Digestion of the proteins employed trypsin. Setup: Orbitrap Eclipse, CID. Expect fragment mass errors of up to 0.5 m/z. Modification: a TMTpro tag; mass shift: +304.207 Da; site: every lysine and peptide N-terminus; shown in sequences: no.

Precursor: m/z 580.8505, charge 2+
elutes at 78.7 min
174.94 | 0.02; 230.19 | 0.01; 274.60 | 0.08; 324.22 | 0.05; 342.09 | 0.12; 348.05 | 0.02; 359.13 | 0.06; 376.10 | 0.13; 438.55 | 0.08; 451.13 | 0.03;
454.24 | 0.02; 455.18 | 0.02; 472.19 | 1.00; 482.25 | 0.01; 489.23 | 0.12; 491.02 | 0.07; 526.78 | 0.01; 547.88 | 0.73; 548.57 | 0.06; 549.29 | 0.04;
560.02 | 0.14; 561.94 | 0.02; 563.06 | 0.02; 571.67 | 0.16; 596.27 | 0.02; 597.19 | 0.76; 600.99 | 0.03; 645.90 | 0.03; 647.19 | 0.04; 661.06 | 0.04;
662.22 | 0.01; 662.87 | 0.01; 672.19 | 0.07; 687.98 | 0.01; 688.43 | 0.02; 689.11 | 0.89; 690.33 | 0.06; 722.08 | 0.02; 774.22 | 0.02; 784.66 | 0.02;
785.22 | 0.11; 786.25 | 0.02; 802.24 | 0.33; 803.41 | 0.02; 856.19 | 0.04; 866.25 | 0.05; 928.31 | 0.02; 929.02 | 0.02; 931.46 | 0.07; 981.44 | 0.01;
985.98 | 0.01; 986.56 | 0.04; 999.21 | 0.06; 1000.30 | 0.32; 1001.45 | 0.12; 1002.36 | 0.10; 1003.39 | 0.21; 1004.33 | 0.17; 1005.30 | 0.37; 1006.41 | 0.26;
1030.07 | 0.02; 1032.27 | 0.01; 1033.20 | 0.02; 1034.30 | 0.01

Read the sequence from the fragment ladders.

With a charge of 2+, the precursor at m/z 580.8505 amounts to 1159.686 Da as a neutral molecule.

Reading from the C-terminal end, the y series starts at water plus a proton (19.018):
y ion 359.13: +340.11 = residues not identified by this step
y ion 472.19: +113.06 = L/I
y ion 600.99: +128.80 = E
y ion 672.19: +71.20 = A
y ion 785.22: +113.03 = L/I
From the final y ion to the whole peptide (MH+): 375.47 = A with the terminal +304.21

Beginning at a proton (1.007), read the b ions from the N-terminus:
b1 376.10: +375.09 = A with the terminal +304.21
b2 489.23: +113.13 = L/I
b3 560.02: +70.79 = A
b4 689.11: +129.09 = E
b5 802.24: +113.13 = L/I
b7 986.56: +184.32 = a gap (could be A + L/I, or P + S, in either order)
Delta (MH+ - H2O - last b): 156.12 = R

Combined: ALAEL[184.32]R. These steps give only the mass of each gap. Read L as L or I.

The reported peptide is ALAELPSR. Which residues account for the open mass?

184.32 = PS (calculated 184.085)
Total: 1159.689 Da calculated, 1159.686 Da from the precursor.

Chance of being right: 99%
Marked peaks: 342.09 = y3-NH3, 348.05 = a1, 359.13 = y3, 376.10 = b1, 454.24 = y4-H2O, 472.19 = y4, 489.23 = b2, 560.02 = b3, 571.67 = precursor-H2O 2+, 600.99 = y5, 672.19 = y6, 689.11 = b4, 785.22 = y7, 786.25 = y7 iso1, 802.24 = b5, 803.41 = b5 iso1, 986.56 = b7